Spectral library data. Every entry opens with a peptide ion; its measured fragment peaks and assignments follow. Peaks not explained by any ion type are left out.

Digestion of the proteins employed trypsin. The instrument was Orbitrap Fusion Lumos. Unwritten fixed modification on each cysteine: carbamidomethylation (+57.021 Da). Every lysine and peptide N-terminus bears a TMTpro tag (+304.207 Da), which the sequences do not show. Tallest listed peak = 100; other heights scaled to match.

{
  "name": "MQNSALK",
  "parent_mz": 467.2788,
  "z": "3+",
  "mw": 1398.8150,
  "peakList": [[305.214,15,"intact tag"],[408.260,7,"a1"],[436.256,60,"b1"],[451.321,100,"y1"],[536.318,4,"a2"],[564.315,50,"b2"],[564.404,53,"y2"],[635.442,16,"y3"],[661.332,2,"b3-NH3"],[678.358,22,"b3"],[722.474,2,"y4"],[737.396,3,"a4"],[747.378,13,"b4-H2O"],[765.388,11,"b4"],[808.429,3,"a5"],[818.413,2,"b5-H2O"],[819.400,4,"b5-NH3"],[836.428,10,"b5"]]
}
Confidence in the match: very high, 99%